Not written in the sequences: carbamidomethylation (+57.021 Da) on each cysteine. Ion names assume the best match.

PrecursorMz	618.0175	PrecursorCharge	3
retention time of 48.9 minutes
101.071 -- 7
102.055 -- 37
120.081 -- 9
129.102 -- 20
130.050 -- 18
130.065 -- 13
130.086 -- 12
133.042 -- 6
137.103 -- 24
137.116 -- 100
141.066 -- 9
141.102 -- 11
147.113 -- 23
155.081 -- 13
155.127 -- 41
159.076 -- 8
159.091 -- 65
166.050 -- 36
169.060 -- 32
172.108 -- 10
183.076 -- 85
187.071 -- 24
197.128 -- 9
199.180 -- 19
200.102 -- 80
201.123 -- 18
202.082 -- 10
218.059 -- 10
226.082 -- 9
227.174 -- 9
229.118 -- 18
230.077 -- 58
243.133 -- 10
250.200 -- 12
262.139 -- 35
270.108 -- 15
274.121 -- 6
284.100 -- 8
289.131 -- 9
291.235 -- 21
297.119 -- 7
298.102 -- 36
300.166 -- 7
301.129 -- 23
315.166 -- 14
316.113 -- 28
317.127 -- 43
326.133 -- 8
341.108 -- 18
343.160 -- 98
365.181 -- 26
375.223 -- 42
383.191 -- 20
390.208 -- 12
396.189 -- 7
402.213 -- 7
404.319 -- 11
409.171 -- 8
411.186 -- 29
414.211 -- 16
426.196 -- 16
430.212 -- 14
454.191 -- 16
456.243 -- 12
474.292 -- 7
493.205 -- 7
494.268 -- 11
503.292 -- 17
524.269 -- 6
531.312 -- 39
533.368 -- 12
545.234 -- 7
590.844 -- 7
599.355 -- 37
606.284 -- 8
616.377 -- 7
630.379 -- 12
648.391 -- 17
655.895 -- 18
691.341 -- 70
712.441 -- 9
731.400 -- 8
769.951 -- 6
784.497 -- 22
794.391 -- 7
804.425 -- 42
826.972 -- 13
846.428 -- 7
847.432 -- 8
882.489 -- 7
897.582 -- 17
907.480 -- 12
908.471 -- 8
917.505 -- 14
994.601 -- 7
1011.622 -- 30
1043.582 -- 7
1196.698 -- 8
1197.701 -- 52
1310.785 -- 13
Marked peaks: Q immonium (101.071) | E immonium (102.055) | y1-H2O (137.116) | y1 (155.127) | W immonium (159.091) | a2 (172.108) | b2-NH3 (183.076) | b2 (200.102) | y2 (291.235) | b3-NH3 (297.119) | int(NDL) (343.160) | y3 (404.319) | int(IWN) (414.211) | int(NDLI) (456.243) | int(IK(+8)DE) (494.268) | y9-NH3 2+ (590.844) | y9 2+ (599.355) | y5-H2O (630.379) | y5 (648.391) | y10 2+ (655.895) | y11 2+ (712.441) | y12 2+ (769.951) | y6 (784.497) | y13 2+ (826.972) | y14-NH3 2+ (882.489) | y7 (897.582) | y8-NH3 (994.601) | y8 (1011.622) | y9 (1197.701) | y10 (1310.785)
Match: AQNDLIWNIK(+8)DELK(+8)K(+8), probability 99%
Modified residues: a heavy SILAC label on K10, a heavy SILAC label on K14 and a heavy SILAC label on K15; Monoisotopic mass: 1851.0316 Da; Intensity explained: 42%; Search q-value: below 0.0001; Protein: Poly [ADP-ribose] polymerase 1 (PARP1, P09874); Position in protein: 240-254; Species: Homo sapiens; Residues the ladder does not order: A1-Q2, D11-E12

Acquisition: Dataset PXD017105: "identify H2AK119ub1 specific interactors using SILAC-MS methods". The biological material was derived from Homo sapiens. The study seeks nuclear proteins that bind specifically to nucleosomes carrying H2A lysine 119 monoubiquitination. Immobilised unmodified H2A or H2AK119ub1 mononucleosomes were incubated with SILAC light or heavy 293T nuclear extracts, and the pull-downs were combined and analysed in forward and label-swapped reverse experiments, each in duplicate. Conditions of this sample: strain: HEK293T; material: nuclear extract pull-down; extract: mononucleosome pull-down, in-gel digest; bait: H2AK119ub1 mononucleosome and unmodified H2A mononucleosome mixed. The peptides come from proteins digested with trypsin. Acquisition: HCD on Q Exactive.